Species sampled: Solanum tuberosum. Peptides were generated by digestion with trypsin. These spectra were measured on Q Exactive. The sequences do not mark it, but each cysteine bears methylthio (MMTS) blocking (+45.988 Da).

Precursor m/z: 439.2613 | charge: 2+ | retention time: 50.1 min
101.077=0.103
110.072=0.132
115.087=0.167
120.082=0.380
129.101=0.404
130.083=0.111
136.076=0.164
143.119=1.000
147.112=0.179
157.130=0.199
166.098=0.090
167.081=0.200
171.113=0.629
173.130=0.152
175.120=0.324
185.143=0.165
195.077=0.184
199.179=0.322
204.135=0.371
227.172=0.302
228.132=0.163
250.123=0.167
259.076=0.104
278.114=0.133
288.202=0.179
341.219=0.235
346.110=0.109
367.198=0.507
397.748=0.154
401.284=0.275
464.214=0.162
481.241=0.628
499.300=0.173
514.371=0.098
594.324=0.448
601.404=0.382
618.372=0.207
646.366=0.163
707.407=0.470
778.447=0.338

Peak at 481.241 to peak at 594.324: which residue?
The match is leucine or isoleucine (L/I): gap 113.083, residue mass 113.084.

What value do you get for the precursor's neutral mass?
The calculation (m/z − 1.00728) × 2 returns 876.508 Da.

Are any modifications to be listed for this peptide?
No, there is none to report.

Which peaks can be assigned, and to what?
y(1) at 147.112 | y(2) at 204.135 | y(3) at 367.198 | y(4) at 481.241 | y(5) at 594.324 | y(6) at 707.407 | y(7) at 778.447 | b(2) at 171.113 | y(1)-18 at 129.101 | y(4)-17 at 464.214 | a(2) at 143.119 | internal NY at 278.114 | internal LIN at 341.219 | Imm-Y at 136.076

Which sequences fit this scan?
1. VALINYGK 99%